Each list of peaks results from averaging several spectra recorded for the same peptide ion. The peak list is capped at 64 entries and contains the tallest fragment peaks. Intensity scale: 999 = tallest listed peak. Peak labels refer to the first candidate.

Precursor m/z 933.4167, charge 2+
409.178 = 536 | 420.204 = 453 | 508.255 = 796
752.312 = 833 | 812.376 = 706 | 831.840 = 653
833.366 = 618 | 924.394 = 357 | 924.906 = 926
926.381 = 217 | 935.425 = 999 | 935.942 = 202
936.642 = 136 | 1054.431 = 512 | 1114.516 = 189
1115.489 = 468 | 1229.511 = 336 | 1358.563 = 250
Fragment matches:
- b4, 409.178
- y4, 420.204
- b7, 752.312
- y8, 812.376
- b16(2+), 831.840
- y16(2+), 833.366
- p-H2O(2+), 924.394
- p-NH3(2+), 924.906
- b9, 926.381
- b10, 1054.431
- y11, 1114.516
- y12, 1229.511
- y13, 1358.563
Match: AEHAVEDSSQPSHASEGK
Estimated probability: 0.99
Chemical formula: C75H116N24O32
Calculated mass: 1864.8187 Da
Matched intensity: 72%
Order taken from the database: A1-E2, H3-A4, P11-A14, S15-E16, G17-K18

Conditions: The material is from Zea mays. Precursors were fragmented using CID.